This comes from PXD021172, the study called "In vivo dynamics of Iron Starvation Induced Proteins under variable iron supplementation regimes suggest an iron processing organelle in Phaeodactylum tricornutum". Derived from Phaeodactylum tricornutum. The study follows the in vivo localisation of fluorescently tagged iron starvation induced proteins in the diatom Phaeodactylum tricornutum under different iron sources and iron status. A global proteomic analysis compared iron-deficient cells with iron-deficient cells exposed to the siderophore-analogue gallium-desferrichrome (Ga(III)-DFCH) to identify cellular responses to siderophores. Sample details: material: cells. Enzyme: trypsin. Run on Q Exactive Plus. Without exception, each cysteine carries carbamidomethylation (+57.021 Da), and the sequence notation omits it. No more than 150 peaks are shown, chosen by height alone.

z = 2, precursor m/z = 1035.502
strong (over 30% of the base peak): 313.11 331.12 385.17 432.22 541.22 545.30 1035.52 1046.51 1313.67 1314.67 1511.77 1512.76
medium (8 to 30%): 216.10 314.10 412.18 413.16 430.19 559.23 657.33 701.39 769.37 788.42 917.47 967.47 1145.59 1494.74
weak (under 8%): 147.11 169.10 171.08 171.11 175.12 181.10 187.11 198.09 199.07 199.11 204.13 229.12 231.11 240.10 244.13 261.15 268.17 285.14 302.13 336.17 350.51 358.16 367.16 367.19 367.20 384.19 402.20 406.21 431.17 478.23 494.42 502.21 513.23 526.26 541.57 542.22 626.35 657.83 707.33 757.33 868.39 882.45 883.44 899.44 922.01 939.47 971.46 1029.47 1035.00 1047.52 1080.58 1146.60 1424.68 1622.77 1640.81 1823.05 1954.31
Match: QSDVEPTPAVEESGVIGNNK
Match probability: 99%
Mods: none; Monoisotopic mass: 2068.9913 Da; Explained intensity: 73%; Measured neutral mass: 2068.989 Da; Order not fixed by the main ion series: P6-T7, P8-A9, G14-V15, G17-N18
Annotated peaks: [(1511.77, "y15"), (1313.67, "y13"), (1512.76, "y15 13C"), (432.22, "y4"), (1314.67, "y13 13C"), (541.22, "b5-H2O"), (331.12, "b3"), (1046.51, "y10"), (545.30, "y5"), (313.11, "b3-H2O"), (788.42, "y8"), (413.16, "b4-NH3"), (657.33, "y13++"), (559.23, "b5"), (917.47, "y9"), (701.39, "y7"), (412.18, "b4-H2O"), (430.19, "b4"), (314.10, "b3-NH3"), (216.10, "b2"), (1145.59, "y11"), (1494.74, "y15-NH3"), (199.11, "internal PT"), (147.11, "y1"), (169.10, "internal PA"), (171.11, "internal AV"), (402.20, "a4"), (229.12, "internal VE"), (1047.52, "y10 13C"), (1640.81, "y16"), (268.17, "internal PAV"), (199.07, "b2-NH3"), (971.46, "y19++"), (244.13, "y2-NH3"), (261.15, "y2"), (367.20, "internal PTPA"), (657.83, "y13++ 13C"), (198.09, "b2-H2O"), (302.13, "internal SDV"), (1146.60, "y11 13C"), (358.16, "internal VEE"), (757.33, "b7"), (431.17, "internal SDVE"), (181.10, "internal PT-H2O")]